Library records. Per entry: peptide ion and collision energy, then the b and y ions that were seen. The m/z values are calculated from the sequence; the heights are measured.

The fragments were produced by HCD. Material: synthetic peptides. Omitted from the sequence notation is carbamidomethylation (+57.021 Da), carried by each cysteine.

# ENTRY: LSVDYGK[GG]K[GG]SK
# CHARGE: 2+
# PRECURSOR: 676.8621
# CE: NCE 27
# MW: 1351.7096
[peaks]
> m/z:147.113 i:0.20 label:y1
> m/z:201.123 i:0.32 label:b2
> m/z:234.145 i:0.14 label:y2
> m/z:415.219 i:0.30 label:b4
> m/z:469.756 i:0.21 label:y6++
> m/z:476.283 i:0.26 label:y3
> m/z:527.270 i:0.45 label:y7++
> m/z:576.804 i:0.76 label:y8++
> m/z:578.282 i:0.15 label:b5
> m/z:620.320 i:0.93 label:y9++
> m/z:718.421 i:0.12 label:y4
> m/z:775.442 i:0.89 label:y5
> m/z:877.441 i:0.09 label:b7
> m/z:938.505 i:0.69 label:y6
> m/z:1053.532 i:1.00 label:y7
> m/z:1119.579 i:0.12 label:b8
> m/z:1152.601 i:0.30 label:y8
> m/z:1239.633 i:0.16 label:y9
END

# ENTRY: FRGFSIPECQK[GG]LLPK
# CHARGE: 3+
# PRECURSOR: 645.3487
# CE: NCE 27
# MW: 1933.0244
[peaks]
> m/z:147.113 i:0.05 label:y1
> m/z:244.166 i:0.53 label:y2
> m/z:298.153 i:0.01 label:b5++
> m/z:304.177 i:0.01 label:b2
> m/z:357.250 i:0.10 label:y3
> m/z:403.221 i:0.03 label:b7++
> m/z:467.743 i:0.01 label:b8++
> m/z:470.334 i:0.05 label:y4
> m/z:500.784 i:0.07 label:y7++
> m/z:508.267 i:0.02 label:b4
> m/z:595.299 i:0.23 label:b5
> m/z:613.832 i:0.68 label:y9++
> m/z:708.383 i:1.00 label:b6
> m/z:712.472 i:0.08 label:y5
> m/z:732.856 i:0.04 label:b11++
> m/z:789.398 i:0.06 label:b12++
> m/z:840.530 i:0.08 label:y6
> m/z:845.940 i:0.09 label:b13++
> m/z:934.478 i:0.13 label:b8
> m/z:1000.561 i:0.14 label:y7
> m/z:1094.509 i:0.03 label:b9
> m/z:1129.603 i:0.07 label:y8
> m/z:1222.567 i:0.03 label:b10
> m/z:1226.656 i:0.13 label:y9
END

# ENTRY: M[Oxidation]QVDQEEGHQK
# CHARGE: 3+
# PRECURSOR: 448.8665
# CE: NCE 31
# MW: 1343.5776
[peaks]
> m/z:147.113 i:0.82 label:y1
> m/z:235.130 i:0.18 label:y4++
> m/z:275.171 i:0.83 label:y2
> m/z:276.101 i:0.52 label:b2
> m/z:375.170 i:0.44 label:b3
> m/z:412.230 i:0.22 label:y3
> m/z:428.201 i:0.15 label:y7++
> m/z:469.252 i:1.00 label:y4
> m/z:485.715 i:0.48 label:y8++
> m/z:490.197 i:0.25 label:b4
> m/z:535.249 i:0.45 label:y9++
> m/z:598.294 i:0.82 label:y5
> m/z:727.337 i:0.47 label:y6
> m/z:747.298 i:0.16 label:b6
END

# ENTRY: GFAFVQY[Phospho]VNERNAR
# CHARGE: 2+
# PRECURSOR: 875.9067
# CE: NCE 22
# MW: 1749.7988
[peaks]
> m/z:175.119 i:0.30 label:y1
> m/z:246.156 i:0.24 label:y2
> m/z:276.134 i:0.24 label:b3
> m/z:360.199 i:0.26 label:y3
> m/z:423.203 i:0.31 label:b4
> m/z:516.300 i:0.46 label:y4
> m/z:522.271 i:0.42 label:b5
> m/z:615.275 i:0.23 label:y9++
> m/z:645.343 i:0.20 label:y5
> m/z:664.809 i:0.49 label:y10++
> m/z:738.343 i:1.00 label:y11++
> m/z:759.386 i:0.47 label:y6
> m/z:773.862 i:0.76 label:y12++
> m/z:858.454 i:0.77 label:y7
> m/z:893.359 i:0.30 label:b7
> m/z:992.428 i:0.31 label:b8
> m/z:1101.484 i:0.40 label:y8
> m/z:1229.542 i:0.62 label:y9
> m/z:1235.513 i:0.34 label:b10
> m/z:1391.614 i:0.15 label:b11
> m/z:1576.694 i:0.24 label:b13
END

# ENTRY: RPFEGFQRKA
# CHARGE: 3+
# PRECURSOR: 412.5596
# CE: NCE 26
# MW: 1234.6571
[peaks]
> m/z:201.118 i:0.01 label:b3++
> m/z:218.150 i:0.04 label:y2
> m/z:251.658 i:0.05 label:y4++
> m/z:254.161 i:0.32 label:b2
> m/z:265.640 i:0.07 label:b4++
> m/z:294.150 i:0.06 label:b5++
> m/z:325.193 i:0.18 label:y5++
> m/z:353.703 i:0.55 label:y6++
> m/z:374.251 i:0.20 label:y3
> m/z:401.230 i:0.75 label:b3
> m/z:418.225 i:0.05 label:y7++
> m/z:491.759 i:0.07 label:y8++
> m/z:502.310 i:0.84 label:y4
> m/z:509.764 i:0.08 label:b8++
> m/z:530.272 i:0.50 label:b4
> m/z:540.285 i:0.24 label:y9++
> m/z:573.812 i:0.30 label:b9++
> m/z:587.294 i:1.00 label:b5
> m/z:649.378 i:0.22 label:y5
> m/z:706.399 i:0.46 label:y6
> m/z:734.362 i:0.12 label:b6
> m/z:835.442 i:0.08 label:y7
> m/z:862.421 i:0.01 label:b7
> m/z:982.510 i:0.03 label:y8
> m/z:1079.563 i:0.03 label:y9
END

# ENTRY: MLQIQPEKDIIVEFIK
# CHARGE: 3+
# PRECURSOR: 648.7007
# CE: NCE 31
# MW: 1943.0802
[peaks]
> m/z:147.113 i:0.23 label:y1
> m/z:245.132 i:0.48 label:b2
> m/z:260.197 i:0.14 label:y2
> m/z:373.190 i:0.41 label:b3
> m/z:407.265 i:0.16 label:y3
> m/z:486.274 i:0.07 label:b4
> m/z:536.308 i:0.22 label:y4
> m/z:542.279 i:0.10 label:b9++
> m/z:552.837 i:0.09 label:y9++
> m/z:598.821 i:0.02 label:b10++
> m/z:614.333 i:0.04 label:b5
> m/z:617.358 i:0.03 label:y10++
> m/z:635.376 i:0.38 label:y5
> m/z:665.884 i:0.86 label:y11++
> m/z:729.914 i:0.07 label:y12++
> m/z:748.460 i:0.38 label:y6
> m/z:786.456 i:0.39 label:y13++
> m/z:840.428 i:0.03 label:b7
> m/z:850.485 i:1.00 label:y14++
> m/z:861.544 i:0.11 label:y7
> m/z:907.027 i:0.64 label:y15++
> m/z:976.571 i:0.22 label:y8
> m/z:1104.666 i:0.09 label:y9
> m/z:1196.634 i:0.07 label:b10
> m/z:1330.762 i:0.45 label:y11
END

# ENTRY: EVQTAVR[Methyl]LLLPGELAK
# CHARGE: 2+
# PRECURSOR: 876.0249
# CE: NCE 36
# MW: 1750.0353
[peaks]
> m/z:147.113 i:0.28 label:y1
> m/z:218.150 i:0.36 label:y2
> m/z:331.234 i:0.16 label:y3
> m/z:357.177 i:0.05 label:b3
> m/z:614.351 i:0.65 label:y6
> m/z:727.435 i:0.15 label:y7
> m/z:761.969 i:0.19 label:y14++
> m/z:798.447 i:0.05 label:b7
> m/z:811.504 i:0.15 label:y15++
> m/z:1024.615 i:0.37 label:b9
> m/z:1137.699 i:1.00 label:b10
> m/z:1291.773 i:0.06 label:b12
> m/z:1293.825 i:0.06 label:y12
> m/z:1420.816 i:0.65 label:b13
> m/z:1533.900 i:0.08 label:b14
> m/z:1604.937 i:0.09 label:b15
END

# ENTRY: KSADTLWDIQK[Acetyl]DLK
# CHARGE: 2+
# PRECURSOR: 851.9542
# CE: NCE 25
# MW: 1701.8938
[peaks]
> m/z:147.113 i:0.21 label:y1
> m/z:216.134 i:0.07 label:b2
> m/z:260.197 i:0.63 label:y2
> m/z:287.171 i:0.03 label:b3
> m/z:375.224 i:0.21 label:y3
> m/z:402.198 i:0.52 label:b4
> m/z:503.246 i:0.15 label:b5
> m/z:545.329 i:0.23 label:y4
> m/z:616.330 i:0.52 label:b6
> m/z:664.846 i:0.03 label:b11++
> m/z:673.388 i:0.32 label:y5
> m/z:722.359 i:0.16 label:b12++
> m/z:778.901 i:0.09 label:b13++
> m/z:786.472 i:0.55 label:y6
> m/z:787.907 i:0.10 label:y13++
> m/z:802.409 i:0.39 label:b7
> m/z:901.499 i:0.69 label:y7
> m/z:917.436 i:0.48 label:b8
> m/z:1030.520 i:0.21 label:b9
> m/z:1087.578 i:1.00 label:y8
> m/z:1158.579 i:0.14 label:b10
> m/z:1200.662 i:0.32 label:y9
> m/z:1301.710 i:0.53 label:y10
> m/z:1328.684 i:0.15 label:b11
> m/z:1416.737 i:0.13 label:y11
> m/z:1443.711 i:0.61 label:b12
> m/z:1487.774 i:0.21 label:y12
> m/z:1556.796 i:0.17 label:b13
> m/z:1574.806 i:0.42 label:y13
END

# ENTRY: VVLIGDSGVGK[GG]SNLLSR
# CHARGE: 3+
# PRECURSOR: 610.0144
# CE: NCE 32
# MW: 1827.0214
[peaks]
> m/z:175.119 i:0.08 label:y1
> m/z:199.144 i:0.76 label:b2
> m/z:262.151 i:0.19 label:y2
> m/z:312.228 i:0.26 label:b3
> m/z:375.235 i:0.19 label:y3
> m/z:466.270 i:0.04 label:y7++
> m/z:488.319 i:0.09 label:y4
> m/z:494.780 i:0.08 label:y8++
> m/z:544.315 i:0.06 label:y9++
> m/z:572.825 i:0.08 label:y10++
> m/z:602.362 i:0.14 label:y5
> m/z:616.341 i:0.20 label:y11++
> m/z:673.855 i:0.08 label:y12++
> m/z:689.394 i:0.57 label:y6
> m/z:702.365 i:0.48 label:y13++
> m/z:758.908 i:0.34 label:y14++
> m/z:815.450 i:0.29 label:y15++
> m/z:931.532 i:0.17 label:y7
> m/z:988.553 i:1.00 label:y8
> m/z:1087.622 i:0.15 label:y9
> m/z:1144.643 i:0.18 label:y10
> m/z:1231.675 i:0.16 label:y11
> m/z:1346.702 i:0.05 label:y12
> m/z:1403.724 i:0.24 label:y13
END

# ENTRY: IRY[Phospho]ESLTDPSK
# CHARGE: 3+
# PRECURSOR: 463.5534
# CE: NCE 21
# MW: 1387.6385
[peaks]
> m/z:147.113 i:0.03 label:y1
> m/z:234.145 i:0.02 label:y2
> m/z:274.140 i:0.11 label:y5++
> m/z:321.636 i:0.17 label:b4++
> m/z:330.682 i:0.10 label:y6++
> m/z:331.198 i:0.55 label:y3
> m/z:365.152 i:0.19 label:b5++
> m/z:374.198 i:0.01 label:y7++
> m/z:421.694 i:0.13 label:b6++
> m/z:446.225 i:0.22 label:y4
> m/z:472.218 i:0.14 label:b7++
> m/z:513.222 i:0.01 label:b3
> m/z:529.731 i:0.19 label:b8++
> m/z:547.272 i:1.00 label:y5
> m/z:638.284 i:0.05 label:y10++
> m/z:642.265 i:0.13 label:b4
> m/z:660.356 i:0.14 label:y6
> m/z:729.297 i:0.46 label:b5
> m/z:747.388 i:0.11 label:y7
> m/z:842.381 i:0.15 label:b6
END

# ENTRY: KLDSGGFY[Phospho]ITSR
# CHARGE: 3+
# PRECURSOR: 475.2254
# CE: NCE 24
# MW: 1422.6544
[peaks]
> m/z:175.119 i:0.06 label:y1
> m/z:182.103 i:0.02 label:y3++
> m/z:238.645 i:0.11 label:y4++
> m/z:242.186 i:0.01 label:b2
> m/z:262.151 i:0.21 label:y2
> m/z:357.213 i:0.04 label:b3
> m/z:360.160 i:0.02 label:y5++
> m/z:363.199 i:1.00 label:y3
> m/z:433.694 i:0.32 label:y6++
> m/z:444.245 i:0.02 label:b4
> m/z:462.205 i:0.05 label:y7++
> m/z:474.697 i:0.11 label:b8++
> m/z:476.283 i:0.68 label:y4
> m/z:490.716 i:0.01 label:y8++
> m/z:501.267 i:0.05 label:b5
> m/z:534.232 i:0.01 label:y9++
> m/z:558.288 i:0.58 label:b6
> m/z:581.763 i:0.06 label:b10++
> m/z:705.357 i:0.66 label:b7
> m/z:719.312 i:0.63 label:y5
> m/z:866.381 i:0.03 label:y6
> m/z:948.386 i:0.36 label:b8
> m/z:1061.470 i:0.03 label:b9
END

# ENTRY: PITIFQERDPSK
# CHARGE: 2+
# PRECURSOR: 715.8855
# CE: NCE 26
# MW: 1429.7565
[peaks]
> m/z:147.113 i:0.19 label:y1
> m/z:211.144 i:0.19 label:b2
> m/z:234.145 i:0.06 label:y2
> m/z:312.192 i:0.28 label:b3
> m/z:331.198 i:1.00 label:y3
> m/z:425.276 i:0.13 label:b4
> m/z:560.293 i:0.05 label:y9++
> m/z:602.326 i:0.17 label:y5
> m/z:610.817 i:0.44 label:y10++
> m/z:642.833 i:0.09 label:b11++
> m/z:667.359 i:0.10 label:y11++
> m/z:731.368 i:0.09 label:y6
> m/z:859.427 i:0.19 label:y7
> m/z:1006.495 i:0.39 label:y8
> m/z:1100.573 i:0.90 label:b9
> m/z:1119.579 i:0.17 label:y9
> m/z:1220.627 i:0.37 label:y10
> m/z:1284.658 i:0.07 label:b11
END

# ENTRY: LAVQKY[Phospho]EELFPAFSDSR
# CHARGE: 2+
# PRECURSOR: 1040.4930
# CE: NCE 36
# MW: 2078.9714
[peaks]
> m/z:175.119 i:0.09 label:y1
> m/z:185.128 i:0.23 label:b2
> m/z:262.151 i:0.64 label:y2
> m/z:284.197 i:0.10 label:b3
> m/z:377.178 i:0.04 label:y3
> m/z:412.255 i:0.04 label:b4
> m/z:464.210 i:0.09 label:y4
> m/z:611.278 i:0.09 label:y5
> m/z:682.315 i:0.06 label:y6
> m/z:779.368 i:1.00 label:y7
> m/z:783.380 i:0.07 label:b6
> m/z:834.869 i:0.07 label:y13++
> m/z:912.423 i:0.05 label:b7
> m/z:926.437 i:0.39 label:y8
> m/z:1039.521 i:0.23 label:y9
> m/z:1041.465 i:0.05 label:b8
> m/z:1154.549 i:0.02 label:b9
> m/z:1168.563 i:0.15 label:y10
> m/z:1297.606 i:0.20 label:y11
> m/z:1540.636 i:0.12 label:y12
> m/z:1668.731 i:0.04 label:y13
END